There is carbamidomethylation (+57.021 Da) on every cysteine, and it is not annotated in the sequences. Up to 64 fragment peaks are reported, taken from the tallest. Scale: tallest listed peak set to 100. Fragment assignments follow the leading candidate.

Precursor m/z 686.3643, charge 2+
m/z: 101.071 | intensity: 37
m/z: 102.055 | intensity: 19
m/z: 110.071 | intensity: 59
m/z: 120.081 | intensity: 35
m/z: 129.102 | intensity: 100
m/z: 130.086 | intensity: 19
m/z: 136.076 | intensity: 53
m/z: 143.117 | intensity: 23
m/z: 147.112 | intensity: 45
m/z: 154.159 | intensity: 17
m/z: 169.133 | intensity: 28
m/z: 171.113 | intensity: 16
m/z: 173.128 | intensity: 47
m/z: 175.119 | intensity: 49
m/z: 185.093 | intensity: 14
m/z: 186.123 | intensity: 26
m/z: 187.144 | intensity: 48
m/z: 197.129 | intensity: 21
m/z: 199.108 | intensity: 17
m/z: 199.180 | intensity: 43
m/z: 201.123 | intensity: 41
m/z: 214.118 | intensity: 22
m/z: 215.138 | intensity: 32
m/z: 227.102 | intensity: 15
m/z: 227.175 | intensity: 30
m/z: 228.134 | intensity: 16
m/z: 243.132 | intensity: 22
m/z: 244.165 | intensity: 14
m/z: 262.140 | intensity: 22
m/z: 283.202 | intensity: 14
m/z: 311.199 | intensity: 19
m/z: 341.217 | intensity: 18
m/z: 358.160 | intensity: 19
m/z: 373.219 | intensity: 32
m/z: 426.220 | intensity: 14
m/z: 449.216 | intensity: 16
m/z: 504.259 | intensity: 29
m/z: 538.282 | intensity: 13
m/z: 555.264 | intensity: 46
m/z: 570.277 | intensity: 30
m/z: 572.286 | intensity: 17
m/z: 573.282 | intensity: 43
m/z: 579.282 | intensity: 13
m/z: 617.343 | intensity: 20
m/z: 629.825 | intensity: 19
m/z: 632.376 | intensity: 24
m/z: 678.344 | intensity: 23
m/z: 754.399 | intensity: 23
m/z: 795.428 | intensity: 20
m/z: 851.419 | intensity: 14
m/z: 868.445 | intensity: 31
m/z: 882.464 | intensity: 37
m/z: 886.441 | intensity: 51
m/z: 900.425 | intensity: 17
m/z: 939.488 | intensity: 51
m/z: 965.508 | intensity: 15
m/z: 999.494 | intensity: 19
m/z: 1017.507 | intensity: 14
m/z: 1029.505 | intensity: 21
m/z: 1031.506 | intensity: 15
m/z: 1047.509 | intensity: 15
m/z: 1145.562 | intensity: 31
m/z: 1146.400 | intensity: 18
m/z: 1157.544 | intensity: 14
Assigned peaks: 175.119 y1, 373.219 y3, 504.259 y4, 617.343 y5, 754.399 y6, 868.445 y7, 1031.506 y8, 1145.562 y9, 573.282 y9^2, 629.825 y10^2, 227.175 b2, 341.217 b3, 851.419 y7-NH3, 426.220 b7-NH3^2, 199.180 a2, 110.071 immonium H, 136.076 immonium Y
Leading candidate: ILNYNHLMPTR, 0.99
Formula: C61H98N18O16S
Explained intensity: 30%
From protein: 60S ribosomal protein L27 (100114558, A0A7M7G4V9)
Protein positions: 74-84
Taxon: Nasonia vitripennis

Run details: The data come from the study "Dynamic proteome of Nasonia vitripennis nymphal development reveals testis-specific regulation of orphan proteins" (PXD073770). This one is from Nasonia vitripennis. Digestion: trypsin. MS/MS acquired on Q Exactive HF.